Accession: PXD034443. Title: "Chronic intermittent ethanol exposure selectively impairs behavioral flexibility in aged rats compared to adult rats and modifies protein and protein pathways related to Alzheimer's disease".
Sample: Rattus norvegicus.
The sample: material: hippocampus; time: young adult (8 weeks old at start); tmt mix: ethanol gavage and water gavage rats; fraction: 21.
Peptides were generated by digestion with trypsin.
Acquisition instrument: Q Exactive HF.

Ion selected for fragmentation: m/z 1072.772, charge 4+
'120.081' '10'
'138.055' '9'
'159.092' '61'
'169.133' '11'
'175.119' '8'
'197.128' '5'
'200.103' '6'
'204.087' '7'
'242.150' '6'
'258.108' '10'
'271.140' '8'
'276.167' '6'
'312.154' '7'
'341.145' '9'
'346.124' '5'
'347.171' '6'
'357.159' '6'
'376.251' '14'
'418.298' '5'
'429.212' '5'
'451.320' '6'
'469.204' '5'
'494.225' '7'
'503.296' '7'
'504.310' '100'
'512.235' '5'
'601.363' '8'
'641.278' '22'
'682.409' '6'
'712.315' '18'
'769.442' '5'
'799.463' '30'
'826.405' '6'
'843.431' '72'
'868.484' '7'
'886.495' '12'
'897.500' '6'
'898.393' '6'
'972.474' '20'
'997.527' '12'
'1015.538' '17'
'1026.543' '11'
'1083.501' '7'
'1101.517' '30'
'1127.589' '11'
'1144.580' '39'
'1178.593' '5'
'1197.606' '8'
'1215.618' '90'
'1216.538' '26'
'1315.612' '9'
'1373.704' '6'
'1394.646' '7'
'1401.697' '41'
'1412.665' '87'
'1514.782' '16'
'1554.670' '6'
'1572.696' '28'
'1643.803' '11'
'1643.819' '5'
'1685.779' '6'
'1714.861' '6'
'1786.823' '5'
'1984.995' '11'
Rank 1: (tmtpro)-AQPPTSEEAWLEAAQAFIQETLC(cam)PVDEEPNEQVTR [high, 99%]
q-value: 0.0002; Residues the ladder does not order: P4-T5, A14-A16, F17-E20, P29-E31, Q32-V33
Fragment matches: 120.081 -> imm F, 159.092 -> imm W, 169.133 -> internal-PV-CO, 175.119 -> y(1), 197.128 -> internal-PV, 200.103 -> internal-AQ, 242.150 -> internal-IQ, 258.108 -> internal-QE, 271.140 -> internal-AAQ, 276.167 -> y(2), 312.154 -> internal-PVD, 341.145 -> internal-EPN, 346.124 -> internal-SEE, 347.171 -> internal-QAF, 357.159 -> internal-C(cam)PV, 376.251 -> b(1), 429.212 -> internal-WLE, 469.204 -> internal-PNEQ, 503.296 -> y(4), 504.310 -> b(2), 512.235 -> internal-PPTSE, 601.363 -> b(3), 641.278 -> internal-PPTSEE, 799.463 -> b(5), 826.405 -> y(7)-NH3, 843.431 -> y(7), 868.484 -> b(6)-H2O, 886.495 -> b(6), 972.474 -> y(8), 997.527 -> b(7)-H2O, 1015.538 -> b(7), 1083.501 -> y(9)-H2O, 1101.517 -> y(9), 1144.580 -> b(8), 1197.606 -> b(9)-H2O, 1215.618 -> b(9), 1216.538 -> y(10), 1315.612 -> y(11), 1373.704 -> a(10), 1394.646 -> y(12)-H2O, 1401.697 -> b(10), 1412.665 -> y(12), 1514.782 -> b(11), 1572.696 -> y(13), 1643.819 -> b(12), 1685.779 -> y(14), 1714.861 -> b(13), 1786.823 -> y(15), 1984.995 -> b(16)